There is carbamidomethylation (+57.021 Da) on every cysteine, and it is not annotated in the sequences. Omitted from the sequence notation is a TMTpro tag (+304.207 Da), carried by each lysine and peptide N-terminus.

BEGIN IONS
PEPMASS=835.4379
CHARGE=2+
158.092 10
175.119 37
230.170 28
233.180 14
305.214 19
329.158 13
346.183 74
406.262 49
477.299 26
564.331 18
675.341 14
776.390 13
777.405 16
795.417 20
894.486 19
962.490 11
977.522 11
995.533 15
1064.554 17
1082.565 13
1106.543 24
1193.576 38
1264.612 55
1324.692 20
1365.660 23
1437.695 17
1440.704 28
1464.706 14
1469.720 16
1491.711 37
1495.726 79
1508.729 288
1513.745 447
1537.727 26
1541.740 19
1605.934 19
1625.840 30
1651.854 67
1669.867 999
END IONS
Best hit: TASGSSVTSLEGNR [99%]
Modified residues: only the fixed ones; Chemical formula: C61[13C]7H117N19[15N]2O27; Theoretical neutral mass: 1668.8603 Da; Precursor mass error: +0.5 ppm; Bonds covered: 10 of 13; Organism: Python bivittatus; Measured neutral mass: 1668.861 Da
Annotation: 1669.867 (precursor) | 346.183 (y3) | 1264.612 (y13) | 406.262 (b1) | 1193.576 (y12) | 175.119 (y1) | 477.299 (b2) | 1106.543 (y11) | 795.417 (b6) | 1324.692 (b11) | 305.214 (cleaved tag) | 894.486 (b7) | 564.331 (b3) | 1064.554 (b9-H2O) | 777.405 (b6-H2O) | 995.533 (b8) | 675.341 (y6) | 776.390 (y7) | 1082.565 (b9) | 329.158 (y3-NH3) | 977.522 (b8-H2O) | 962.490 (y9) | 158.092 (y1-NH3)

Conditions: Taxonomy: Python bivittatus. The sample: material: heart ventricle tissue; mixed: pooled feeding timepoints (TMT multiplex). Protease used: trypsin. Acquired on Q Exactive HF-X. Peaks come from MaxQuant's processed lists, in which most multiply charged fragments are given as 1+.